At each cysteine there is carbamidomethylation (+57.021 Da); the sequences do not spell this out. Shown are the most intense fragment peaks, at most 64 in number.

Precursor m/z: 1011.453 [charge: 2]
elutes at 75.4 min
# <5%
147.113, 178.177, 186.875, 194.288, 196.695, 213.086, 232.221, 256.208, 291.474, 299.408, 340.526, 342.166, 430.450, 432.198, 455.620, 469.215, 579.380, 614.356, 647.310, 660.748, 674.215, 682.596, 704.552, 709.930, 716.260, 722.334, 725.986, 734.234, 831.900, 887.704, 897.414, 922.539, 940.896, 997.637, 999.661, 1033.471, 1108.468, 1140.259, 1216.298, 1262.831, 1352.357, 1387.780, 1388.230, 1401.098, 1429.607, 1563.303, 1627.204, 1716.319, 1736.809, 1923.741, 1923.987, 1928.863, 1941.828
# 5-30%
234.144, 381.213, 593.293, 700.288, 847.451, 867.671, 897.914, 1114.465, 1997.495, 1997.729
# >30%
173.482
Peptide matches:
#1 [+42.0106]-ADGREEGEIDSVEPDFSK: firm
Backbone bonds with an ion: 9 of 17 | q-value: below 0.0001 | Protein match: eIF-4F 25 kDa subunit (CHLRE_03g199900v5, A8IXR5) | Residues: 2-19 | Protein's organism: Chlamydomonas reinhardtii | Observed mass: 2020.891 Da
Annotated peaks: 147.11 (y1), 234.14 (y2), 381.21 (y3), 593.29 (y5), 722.33 (y6), 1736.81 (y15), 897.41 (y16++), 700.29 (b6), 1114.47 (b10), 1429.61 (b13)

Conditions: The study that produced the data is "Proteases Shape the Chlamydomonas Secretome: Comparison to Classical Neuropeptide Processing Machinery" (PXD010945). Species sampled: Chlamydomonas reinhardtii. Recorded for this sample: material: soluble secretome of mating gametes; extract: SDS-PAGE gel slice, tryptic digest. Digested with trypsin. The spectra come from Orbitrap Fusion, and fragmentation was by HCD.